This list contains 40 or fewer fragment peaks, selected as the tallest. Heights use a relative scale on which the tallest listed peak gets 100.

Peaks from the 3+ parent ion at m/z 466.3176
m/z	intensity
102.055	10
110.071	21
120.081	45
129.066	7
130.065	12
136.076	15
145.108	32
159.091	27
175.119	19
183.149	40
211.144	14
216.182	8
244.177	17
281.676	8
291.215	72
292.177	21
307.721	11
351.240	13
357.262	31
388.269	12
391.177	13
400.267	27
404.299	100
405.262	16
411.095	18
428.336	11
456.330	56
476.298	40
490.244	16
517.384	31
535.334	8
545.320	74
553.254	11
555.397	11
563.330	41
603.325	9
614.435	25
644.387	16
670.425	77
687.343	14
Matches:
  [+144.1021]-VLVVDLPILK[+144.1021] (near certain, 99%)
PTMs: an iTRAQ 4-plex tag on the N-terminus and an iTRAQ 4-plex tag on K10
Chemical formula: C62[13C]6H121N13[15N]2O15
Mass error: +0.1 ppm
Matched intensity: 51%
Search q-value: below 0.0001
Source protein: Dynein, axonemal, heavy chain 10 (Dnah10, D3YYQ8)
Protein positions: 4522-4531
Stretches of unproven order: none
Peak assignments:
404.299 → y2
670.425 → b5
291.215 → y1
456.330 → b3
183.149 → internal-LP-CO
145.108 → tag ion
357.262 → b2
517.384 → y3
614.435 → y4
244.177 → b1
211.144 → internal-LP
555.397 → b4
307.721 → y4²⁺
428.336 → a3
216.182 → a1

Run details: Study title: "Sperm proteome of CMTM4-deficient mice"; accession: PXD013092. The sample originates from Mus musculus. Peptides were produced with trypsin as the protease. Instrument = Q Exactive.